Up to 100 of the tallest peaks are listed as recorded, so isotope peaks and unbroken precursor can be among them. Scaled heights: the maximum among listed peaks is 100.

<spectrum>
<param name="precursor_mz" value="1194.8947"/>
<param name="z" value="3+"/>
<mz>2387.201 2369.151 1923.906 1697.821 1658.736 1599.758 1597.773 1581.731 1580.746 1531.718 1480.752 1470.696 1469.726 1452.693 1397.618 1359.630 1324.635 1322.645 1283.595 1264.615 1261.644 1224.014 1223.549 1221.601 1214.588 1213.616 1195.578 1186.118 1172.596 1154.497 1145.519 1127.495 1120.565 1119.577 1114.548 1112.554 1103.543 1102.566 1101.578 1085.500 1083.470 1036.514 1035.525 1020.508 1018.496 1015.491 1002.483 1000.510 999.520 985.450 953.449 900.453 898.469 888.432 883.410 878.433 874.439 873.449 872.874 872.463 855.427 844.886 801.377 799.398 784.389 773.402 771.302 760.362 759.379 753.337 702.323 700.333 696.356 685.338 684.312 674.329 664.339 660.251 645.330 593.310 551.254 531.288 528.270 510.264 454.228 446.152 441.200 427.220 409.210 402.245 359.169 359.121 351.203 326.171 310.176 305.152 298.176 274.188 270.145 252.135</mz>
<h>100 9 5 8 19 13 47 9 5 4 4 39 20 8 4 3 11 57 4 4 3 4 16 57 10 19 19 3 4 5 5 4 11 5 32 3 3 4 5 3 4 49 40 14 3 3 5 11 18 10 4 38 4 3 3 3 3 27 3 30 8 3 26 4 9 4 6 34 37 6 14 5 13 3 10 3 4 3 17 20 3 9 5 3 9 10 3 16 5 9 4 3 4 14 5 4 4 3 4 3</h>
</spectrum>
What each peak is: none made
Possible peptides: unknown

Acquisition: Source organism: Sordaria macrospora. The sample: material: mycelium; medium: biomalt maize medium (BMM), liquid; time: 3 days growth; extract: anti-TagRFP-T pulldown, in-gel tryptic digest. The enzyme used for digestion was trypsin. For these measurements the instrument was Q Exactive HF. The peak lists were processed by MaxQuant, which moves fragments of known charge to their 1+ m/z.